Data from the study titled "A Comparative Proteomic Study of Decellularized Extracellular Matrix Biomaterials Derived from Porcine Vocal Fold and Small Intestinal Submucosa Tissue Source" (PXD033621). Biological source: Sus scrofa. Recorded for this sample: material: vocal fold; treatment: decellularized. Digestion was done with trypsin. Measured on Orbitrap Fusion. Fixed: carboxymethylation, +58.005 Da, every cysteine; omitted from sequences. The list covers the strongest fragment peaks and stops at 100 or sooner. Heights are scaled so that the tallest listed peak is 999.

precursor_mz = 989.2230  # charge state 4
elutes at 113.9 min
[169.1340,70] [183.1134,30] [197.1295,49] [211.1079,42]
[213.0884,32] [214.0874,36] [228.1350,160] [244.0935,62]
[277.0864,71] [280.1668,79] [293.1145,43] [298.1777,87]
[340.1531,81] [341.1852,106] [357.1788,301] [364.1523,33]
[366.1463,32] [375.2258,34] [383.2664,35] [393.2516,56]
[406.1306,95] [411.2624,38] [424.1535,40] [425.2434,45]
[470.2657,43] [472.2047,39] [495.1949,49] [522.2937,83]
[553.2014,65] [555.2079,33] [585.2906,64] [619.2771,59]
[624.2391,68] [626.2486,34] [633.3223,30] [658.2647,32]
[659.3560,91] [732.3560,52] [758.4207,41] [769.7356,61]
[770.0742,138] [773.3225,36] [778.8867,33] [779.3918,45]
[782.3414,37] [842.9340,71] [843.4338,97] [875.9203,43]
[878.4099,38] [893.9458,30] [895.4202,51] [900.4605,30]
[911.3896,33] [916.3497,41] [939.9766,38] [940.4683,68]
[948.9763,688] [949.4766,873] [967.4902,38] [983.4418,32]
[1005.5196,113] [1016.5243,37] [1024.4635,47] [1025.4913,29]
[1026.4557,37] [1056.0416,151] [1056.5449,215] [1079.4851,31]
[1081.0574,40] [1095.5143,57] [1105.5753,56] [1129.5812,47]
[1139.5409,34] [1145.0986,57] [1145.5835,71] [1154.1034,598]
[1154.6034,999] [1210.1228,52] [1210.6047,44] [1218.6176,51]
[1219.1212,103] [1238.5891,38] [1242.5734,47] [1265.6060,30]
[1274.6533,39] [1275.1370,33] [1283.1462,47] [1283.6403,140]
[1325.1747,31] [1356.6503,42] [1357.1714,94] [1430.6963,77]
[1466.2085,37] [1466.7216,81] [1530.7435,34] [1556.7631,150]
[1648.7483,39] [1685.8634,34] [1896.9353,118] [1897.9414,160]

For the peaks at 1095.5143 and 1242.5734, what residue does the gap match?
With a residue mass of 147.0684, phenylalanine (F) matches the gap of 147.0591.

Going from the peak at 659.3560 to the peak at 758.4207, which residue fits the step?
Taking the difference yields 99.0647, in agreement with valine (V), residue mass 99.0684.

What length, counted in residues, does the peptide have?
Residue count: 33.

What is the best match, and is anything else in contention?
1. LNEIDFYEAFM[+15.9949]EEPVTIPDKPNSEEEIVHFVEK [99%]

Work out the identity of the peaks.
1154.6034 -> y20(2+) 13C; 949.4766 -> y16(2+) 13C; 948.9763 -> y16(2+); 1154.1034 -> y20(2+); 357.1788 -> b3; 1056.5449 -> y18(2+) 13C; 228.1350 -> b2; 1897.9414 -> y16 13C; 1056.0416 -> y18(2+); 1556.7631 -> y13; 1283.6403 -> y22(2+) 13C; 770.0742 -> y20(3+) 13C; 1896.9353 -> y16; 1005.5196 -> y17(2+); 341.1852 -> PDK internal; 1219.1212 -> y21(2+) 13C; 843.4338 -> y14(2+) 13C; 406.1306 -> M[+15.9949]EE internal; 659.3560 -> y5; 298.1777 -> PVT internal; 522.2937 -> y4; 340.1531 -> b3-NH3; 280.1668 -> PVT-H2O internal; 277.0864 -> M[+15.9949]E internal; 1145.5835 -> y20-NH3(2+); 842.9340 -> y14(2+); 169.1340 -> PV-CO internal; 940.4683 -> y16-NH3(2+); 553.2014 -> FM[+15.9949]EE internal; 585.2906 -> b5; 244.0935 -> NE internal; 769.7356 -> y20(3+); 1095.5143 -> b9; 1145.0986 -> y20-H2O(2+); 1105.5753 -> y19(2+); 1210.1228 -> y21-NH3(2+); 732.3560 -> b6; 895.4202 -> b7; 1218.6176 -> y21(2+); 197.1295 -> PV internal; 495.1949 -> EAFM[+15.9949] internal; 1283.1462 -> y22(2+); 1242.5734 -> b10; 1129.5812 -> y9; 1024.4635 -> b8; 779.3918 -> y13(2+) 13C; 470.2657 -> b4; 293.1145 -> YE internal; 1356.6503 -> y23(2+); 211.1079 -> b2-NH3; 758.4207 -> y6; 424.1535 -> FM[+15.9949]E internal; 472.2047 -> NEID internal; 939.9766 -> y16-H2O(2+); 411.2624 -> PVTI internal; 375.2258 -> y3; 778.8867 -> y13(2+); 364.1523 -> YEA internal; 555.2079 -> DFYE internal; 213.0884 -> PD internal

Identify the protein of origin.
Calsequestrin (CASQ1, A0A8D0QQ55), residues 226 to 258; number of other genes with the same peptide: 1.

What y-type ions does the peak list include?
y3, y4, y5, y6, y9, y13, y14, y16, y17, y18, y19, y20, y21, y22 and y23.

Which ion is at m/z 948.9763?
Identity of m/z 948.9763: y16(2+) - the last 16 residues (PDKPNSEEEIVHFVEK), charge 2+.

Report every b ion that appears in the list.
b2, b3, b4, b5, b6, b7, b8, b9 and b10.